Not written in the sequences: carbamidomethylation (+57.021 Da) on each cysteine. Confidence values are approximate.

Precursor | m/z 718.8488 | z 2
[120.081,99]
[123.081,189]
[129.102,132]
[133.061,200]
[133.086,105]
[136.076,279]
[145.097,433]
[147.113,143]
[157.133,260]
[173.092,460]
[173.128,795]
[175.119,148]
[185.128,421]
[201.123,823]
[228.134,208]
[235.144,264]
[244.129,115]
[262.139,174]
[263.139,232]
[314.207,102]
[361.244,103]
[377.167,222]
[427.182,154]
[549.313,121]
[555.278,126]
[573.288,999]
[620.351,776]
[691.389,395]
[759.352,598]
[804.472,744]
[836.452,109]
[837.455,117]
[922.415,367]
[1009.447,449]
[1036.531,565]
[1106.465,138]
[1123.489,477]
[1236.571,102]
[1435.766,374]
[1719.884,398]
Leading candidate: SLLNSYGEPVDDK (prob. 99%)
Modified residues: none | Molecular formula: C62H97N15O24 | Theoretical neutral mass: 1435.6831 Da | Mass error: -0.0 ppm | Matched intensity: 50% | Termini: one end was not made by the enzyme
What each peak is:
129.10 y1-H2O
136.08 imm Y
147.11 y1
173.13 a2
201.12 b2
228.13 int. LN
244.13 y2-H2O
262.14 y2
314.21 b3
377.17 y3
427.18 int. PVDD
555.28 y5-H2O
573.29 y5
759.35 y7
922.42 y8
1009.45 y9
1106.47 y10-NH3
1123.49 y10
1236.57 y11

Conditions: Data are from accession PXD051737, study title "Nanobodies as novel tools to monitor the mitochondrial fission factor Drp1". Species of origin: Homo sapiens. The sample: strain: U2OS; material: cell lysate pull-down (bound fraction); extract: nanotrap immunoprecipitation. Proteins were subjected to digestion with trypsin. The instrument in this experiment was Q Exactive HF. Note that fragments of known charge are reported as if singly charged.